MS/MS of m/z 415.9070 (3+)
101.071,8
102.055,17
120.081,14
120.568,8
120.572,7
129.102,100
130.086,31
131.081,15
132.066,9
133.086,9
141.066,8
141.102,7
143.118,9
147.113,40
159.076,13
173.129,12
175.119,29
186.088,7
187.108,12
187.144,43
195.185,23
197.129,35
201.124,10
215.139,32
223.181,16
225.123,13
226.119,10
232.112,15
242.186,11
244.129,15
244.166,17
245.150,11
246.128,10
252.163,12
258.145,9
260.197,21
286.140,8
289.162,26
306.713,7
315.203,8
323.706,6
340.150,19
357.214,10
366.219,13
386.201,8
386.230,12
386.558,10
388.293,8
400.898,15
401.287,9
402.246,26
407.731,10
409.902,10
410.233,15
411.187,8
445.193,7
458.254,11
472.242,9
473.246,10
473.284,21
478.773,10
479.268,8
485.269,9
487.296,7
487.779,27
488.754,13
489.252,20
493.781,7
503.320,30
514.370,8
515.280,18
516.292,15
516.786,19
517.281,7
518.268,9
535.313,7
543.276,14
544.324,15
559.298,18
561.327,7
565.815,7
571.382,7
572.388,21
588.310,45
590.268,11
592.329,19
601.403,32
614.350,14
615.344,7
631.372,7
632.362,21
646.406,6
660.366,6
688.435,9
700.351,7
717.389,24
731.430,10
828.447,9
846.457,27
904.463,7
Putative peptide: [+57.0215]-TLKDVEDKIK, likely or TLK[+57.0215]DVEDKIK, unlikely
Observed mass: 1244.699 Da
Annotated peaks for the first candidate:
102.055: immonium E
129.102: y1-H2O
130.086: y1-NH3
131.081: a1
147.113: y1
159.076: b1
242.186: y2-H2O
244.166: a2
252.163: y4++
258.145: b4++
260.197: y2
357.214: y6-H2O++
366.219: y6++
388.293: y3
409.902: p-H2O+++
410.233: p-NH3+++
472.242: internal KDVE
478.773: y8-H2O++
479.268: y8-NH3++
487.779: y8++
503.320: y4
515.280: b4
535.313: y9-H2O++
544.324: y9++
614.350: b5
632.362: y5
731.430: y6
828.447: y7-H2O
846.457: y7

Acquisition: Sample origin: Caenorhabditis elegans. The study asks how the C. elegans dosage compensation condensin IDC is recruited to the X chromosomes and identifies SDC-3 as an adaptor binding the DPY-27 elbow. Purified recombinant condensin IDC subcomplexes and SDC-3 fragments were cross-linked with BS3 and analysed by cross-linking mass spectrometry to support cryo-EM structural modelling. Conditions of this sample: treatment: BS3 cross-linking; dose: 0.5 mM BS3; extract: in-gel trypsin digest of cross-linked bands. Proteolytic enzyme: trypsin. Instrument: Orbitrap Ascend.